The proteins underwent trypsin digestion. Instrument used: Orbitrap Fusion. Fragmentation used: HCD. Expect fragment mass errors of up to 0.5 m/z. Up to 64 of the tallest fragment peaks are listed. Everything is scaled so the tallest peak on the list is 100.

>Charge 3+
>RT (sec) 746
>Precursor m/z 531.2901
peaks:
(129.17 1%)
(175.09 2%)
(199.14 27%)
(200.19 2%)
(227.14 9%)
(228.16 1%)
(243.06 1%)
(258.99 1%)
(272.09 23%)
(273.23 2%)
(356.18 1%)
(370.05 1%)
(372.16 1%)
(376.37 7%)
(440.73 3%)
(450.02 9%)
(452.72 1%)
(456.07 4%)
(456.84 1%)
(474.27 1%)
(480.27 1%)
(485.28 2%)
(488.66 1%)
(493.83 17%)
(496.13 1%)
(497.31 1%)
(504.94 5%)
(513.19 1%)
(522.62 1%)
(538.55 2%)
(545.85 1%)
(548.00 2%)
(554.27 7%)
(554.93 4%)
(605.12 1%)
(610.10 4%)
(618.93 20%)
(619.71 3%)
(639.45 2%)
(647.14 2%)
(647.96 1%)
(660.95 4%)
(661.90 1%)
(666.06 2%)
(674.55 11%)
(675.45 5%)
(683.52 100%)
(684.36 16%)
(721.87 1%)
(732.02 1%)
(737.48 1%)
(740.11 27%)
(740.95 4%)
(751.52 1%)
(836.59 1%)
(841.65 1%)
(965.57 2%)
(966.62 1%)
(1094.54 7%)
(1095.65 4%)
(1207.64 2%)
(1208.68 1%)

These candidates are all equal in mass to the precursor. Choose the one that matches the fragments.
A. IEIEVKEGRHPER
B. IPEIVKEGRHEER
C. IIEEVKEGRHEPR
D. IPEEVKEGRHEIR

Final answer: C, IIEEVKEGRHEPR.

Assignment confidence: 99%
Peak annotations:
a2 199.14
b2 227.14
y2 272.09
y6^2 376.37
b8^2 450.02
y11^3 456.07
y12^3 493.83
y8^2 504.94
y9^2 554.27
y10^2 618.93
b11^2 660.95
y11-H2O^2 674.55
y11^2 683.52
y12^2 740.11